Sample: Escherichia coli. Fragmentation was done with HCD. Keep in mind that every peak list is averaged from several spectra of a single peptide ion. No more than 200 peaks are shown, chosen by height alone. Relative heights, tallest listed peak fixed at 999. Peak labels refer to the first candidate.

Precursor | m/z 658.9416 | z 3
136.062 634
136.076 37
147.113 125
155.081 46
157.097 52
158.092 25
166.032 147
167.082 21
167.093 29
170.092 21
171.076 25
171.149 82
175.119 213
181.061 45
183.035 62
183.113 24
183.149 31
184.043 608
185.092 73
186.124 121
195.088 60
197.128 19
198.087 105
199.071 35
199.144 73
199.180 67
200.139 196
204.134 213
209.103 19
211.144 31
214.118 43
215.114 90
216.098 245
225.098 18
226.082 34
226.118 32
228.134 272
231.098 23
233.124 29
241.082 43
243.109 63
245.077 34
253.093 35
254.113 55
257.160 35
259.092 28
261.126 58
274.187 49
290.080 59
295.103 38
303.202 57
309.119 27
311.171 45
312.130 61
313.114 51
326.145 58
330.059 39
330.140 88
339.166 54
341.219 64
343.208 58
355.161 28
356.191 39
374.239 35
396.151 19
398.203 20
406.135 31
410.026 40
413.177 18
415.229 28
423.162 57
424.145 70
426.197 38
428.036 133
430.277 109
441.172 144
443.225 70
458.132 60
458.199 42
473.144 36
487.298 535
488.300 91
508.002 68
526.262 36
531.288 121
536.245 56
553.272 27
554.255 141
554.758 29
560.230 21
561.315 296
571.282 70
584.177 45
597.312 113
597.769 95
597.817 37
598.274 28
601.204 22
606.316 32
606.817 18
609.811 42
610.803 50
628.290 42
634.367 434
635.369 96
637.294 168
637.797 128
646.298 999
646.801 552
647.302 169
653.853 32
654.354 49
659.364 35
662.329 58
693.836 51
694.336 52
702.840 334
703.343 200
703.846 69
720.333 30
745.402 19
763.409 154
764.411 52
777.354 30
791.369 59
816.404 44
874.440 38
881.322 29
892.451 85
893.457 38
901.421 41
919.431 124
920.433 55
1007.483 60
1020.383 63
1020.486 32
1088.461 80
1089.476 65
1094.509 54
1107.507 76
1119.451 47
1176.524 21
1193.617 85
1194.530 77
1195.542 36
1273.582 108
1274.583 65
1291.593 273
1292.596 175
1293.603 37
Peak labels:
- 175.12: y1 +R
- 274.19: y2 +V
- 430.28: y4 +GV
- 487.30: y5 +G
- 634.37: y6 +F
- 763.41: y7 +E
- 892.45: y8 +E
- 1007.48: y9 +D
- 1094.51: y10 +S
- 158.09: y1-NH3
- 257.16: y2-NH3
- 745.40: y7-H2O
- 874.44: y8-H2O
- 488.30: y5 isotope
- 635.37: y6 isotope
- 764.41: y7 isotope
- 893.46: y8 isotope
Candidate: M(+15.99)RCECNQSDEEFGGVVR
Reliability: 99%
Theoretical neutral mass: 1973.8030 Da
Intensity explained: 15%
Protein: Anthranilate synthase component 1 (trpE, P00895)
Residues: 234-250